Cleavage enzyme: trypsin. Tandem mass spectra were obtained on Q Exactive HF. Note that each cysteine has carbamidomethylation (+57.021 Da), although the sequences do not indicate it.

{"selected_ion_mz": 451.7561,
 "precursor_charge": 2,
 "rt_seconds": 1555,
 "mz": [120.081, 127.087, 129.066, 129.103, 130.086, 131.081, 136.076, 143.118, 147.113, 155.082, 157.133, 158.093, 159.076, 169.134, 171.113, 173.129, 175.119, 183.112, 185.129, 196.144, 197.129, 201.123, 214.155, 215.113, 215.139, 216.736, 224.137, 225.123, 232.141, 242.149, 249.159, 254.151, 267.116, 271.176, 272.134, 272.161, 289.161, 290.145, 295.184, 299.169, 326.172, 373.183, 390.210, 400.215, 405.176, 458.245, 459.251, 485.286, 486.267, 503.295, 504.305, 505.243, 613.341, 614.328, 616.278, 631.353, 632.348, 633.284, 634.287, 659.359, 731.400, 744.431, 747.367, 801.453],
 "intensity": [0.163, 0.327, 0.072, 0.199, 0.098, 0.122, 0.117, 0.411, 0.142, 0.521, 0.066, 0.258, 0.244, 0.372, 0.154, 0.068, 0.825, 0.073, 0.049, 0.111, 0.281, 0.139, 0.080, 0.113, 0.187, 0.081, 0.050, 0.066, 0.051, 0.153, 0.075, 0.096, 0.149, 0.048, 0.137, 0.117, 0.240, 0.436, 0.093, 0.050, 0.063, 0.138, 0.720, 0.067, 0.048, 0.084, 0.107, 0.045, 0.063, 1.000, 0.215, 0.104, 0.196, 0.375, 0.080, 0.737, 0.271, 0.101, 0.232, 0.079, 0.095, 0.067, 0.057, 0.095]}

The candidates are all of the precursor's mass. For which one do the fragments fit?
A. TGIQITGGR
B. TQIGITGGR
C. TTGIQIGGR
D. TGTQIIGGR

Option A. Counting the matched b and y ions gives 11 for A, 7 for B, 4 for C and 6 for D.

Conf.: 99%
Peak annotations: 131.081 -> a2, 143.118 -> internal GI-28, 158.093 -> y1-17, 159.076 -> b2, 171.113 -> internal GI, 175.119 -> y1, 197.129 -> internal IT-18, 214.155 -> internal IQ-28, 215.113 -> y2-17, 215.139 -> internal IT, 232.141 -> y2, 242.149 -> internal IQ, 254.151 -> b3-18, 272.134 -> y3-17, 272.161 -> b3, 289.161 -> y3, 299.169 -> internal GIQ, 373.183 -> y4-17, 390.210 -> y4, 400.215 -> b4, 485.286 -> y5-18, 486.267 -> y5-17, 503.295 -> y5, 613.341 -> y6-18, 614.328 -> y6-17, 631.353 -> y6, 744.431 -> y7, 801.453 -> y8